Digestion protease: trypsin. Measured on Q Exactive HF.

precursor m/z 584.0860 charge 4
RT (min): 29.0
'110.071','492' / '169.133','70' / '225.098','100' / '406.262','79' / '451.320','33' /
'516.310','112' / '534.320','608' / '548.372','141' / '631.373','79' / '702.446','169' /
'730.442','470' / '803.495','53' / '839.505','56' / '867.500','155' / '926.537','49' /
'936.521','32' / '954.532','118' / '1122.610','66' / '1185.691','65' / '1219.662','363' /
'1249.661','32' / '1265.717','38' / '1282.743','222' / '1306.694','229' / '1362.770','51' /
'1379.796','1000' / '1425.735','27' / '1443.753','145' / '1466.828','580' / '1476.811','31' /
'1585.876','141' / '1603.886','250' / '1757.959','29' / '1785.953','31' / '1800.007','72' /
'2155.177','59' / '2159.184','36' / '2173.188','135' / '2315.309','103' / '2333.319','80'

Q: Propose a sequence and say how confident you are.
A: [+304.2071]-TQPVHSPPPREPSAPK[+304.2071] (prob. 99%)

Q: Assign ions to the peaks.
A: 110.071 (immonium H) | 225.098 (int. HS) | 406.262 (b1) | 451.320 (y1) | 516.310 (b2-H2O) | 534.320 (b2) | 548.372 (y2) | 631.373 (b3) | 702.446 (a4) | 730.442 (b4) | 803.495 (y5) | 839.505 (a5) | 867.500 (b5) | 926.537 (a6) | 936.521 (b6-H2O) | 954.532 (b6) | 1185.691 (y8) | 1265.717 (y9-NH3) | 1282.743 (y9) | 1362.770 (y10-NH3) | 1379.796 (y10) | 1466.828 (y11) | 1585.876 (y12-H2O) | 1603.886 (y12) | 1757.959 (a14) | 1785.953 (b14) | 1800.007 (y14) | 2333.319 (precursor)

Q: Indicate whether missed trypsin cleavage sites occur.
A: 1 found, after R10.

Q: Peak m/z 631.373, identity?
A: The peak at m/z 631.373 comes from b3, that is, the first 3 residues (TQP), charge 1+.

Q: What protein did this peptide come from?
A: Neural cell adhesion molecule 1 (Ncam1, A0A0G2K0M8), residues 488 to 503.

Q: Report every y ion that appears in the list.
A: y1, y2, y5, y8, y9, y10, y11, y12 and y14.